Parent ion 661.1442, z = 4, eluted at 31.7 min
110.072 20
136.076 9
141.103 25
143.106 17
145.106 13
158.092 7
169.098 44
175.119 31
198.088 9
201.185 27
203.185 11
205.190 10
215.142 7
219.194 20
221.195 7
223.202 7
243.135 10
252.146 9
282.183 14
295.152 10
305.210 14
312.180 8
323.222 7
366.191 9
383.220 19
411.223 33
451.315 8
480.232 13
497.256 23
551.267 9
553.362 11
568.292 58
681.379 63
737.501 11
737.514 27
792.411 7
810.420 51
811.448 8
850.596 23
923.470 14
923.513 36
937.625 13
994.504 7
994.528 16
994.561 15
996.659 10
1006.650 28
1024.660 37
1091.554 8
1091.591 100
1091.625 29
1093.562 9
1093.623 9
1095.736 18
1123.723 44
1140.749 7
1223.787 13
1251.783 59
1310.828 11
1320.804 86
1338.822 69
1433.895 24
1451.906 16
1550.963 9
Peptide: [iTRAQ8plex]-K[iTRAQ8plex]ISSVQSIVPALEIANAHR
Reliability: high, 99%
Runners-up: none in contention
Calculated mass: 2640.5536 Da
Precursor error: -2.2 ppm
Bond coverage: 18 of 18
Protein match: 60 kDa heat shock protein, mitochondrial (A0ABI7YC12)
Protein positions: 240-258
Precursor neutral mass: 2640.548 Da
Fragment ions:
110.072 20 Imm-H
136.076 9 ?
141.103 25 internal PA-CO
143.106 17 ?
145.106 13 ?
158.092 7 y(1)-NH3
169.098 44 internal PA
175.119 31 y(1)
198.088 9 ?
201.185 27 ?
203.185 11 ?
205.190 10 ?
215.142 7 ?
219.194 20 ?
221.195 7 ?
223.202 7 ?
243.135 10 internal LE
252.146 9 ?
282.183 14 internal PAL
295.152 10 y(2)-NH3
305.210 14 whole tag
312.180 8 y(2)
323.222 7 ?
366.191 9 y(3)-NH3
383.220 19 y(3)
411.223 33 internal PALE
451.315 8 ?
480.232 13 y(4)-NH3
497.256 23 y(4)
551.267 9 y(5)-NH3
553.362 11 b(5)-H2O++
568.292 58 y(5)
681.379 63 y(6)
737.501 11 ?
737.514 27 b(1)
792.411 7 y(7)-H2O
810.420 51 y(7)
811.448 8 ?
850.596 23 b(2)
923.470 14 ?
923.513 36 y(8)
937.625 13 b(3)
994.504 7 ?
994.528 16 y(9)
994.561 15 ?
996.659 10 a(4)
1006.650 28 b(4)-H2O
1024.660 37 b(4)
1091.554 8 ?
1091.591 100 y(10)
1091.625 29 ?
1093.562 9 ?
1093.623 9 ?
1095.736 18 a(5)
1123.723 44 b(5)
1140.749 7 ?
1223.787 13 a(6)
1251.783 59 b(6)
1310.828 11 a(7)
1320.804 86 b(7)-H2O
1338.822 69 b(7)
1433.895 24 b(8)-H2O
1451.906 16 b(8)
1550.963 9 b(9)

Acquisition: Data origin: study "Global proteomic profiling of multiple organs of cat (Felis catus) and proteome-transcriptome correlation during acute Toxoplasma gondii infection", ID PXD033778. Sample source (organism): Felis catus. Enzymatic digestion was performed using trypsin. Acquired on TripleTOF 5600.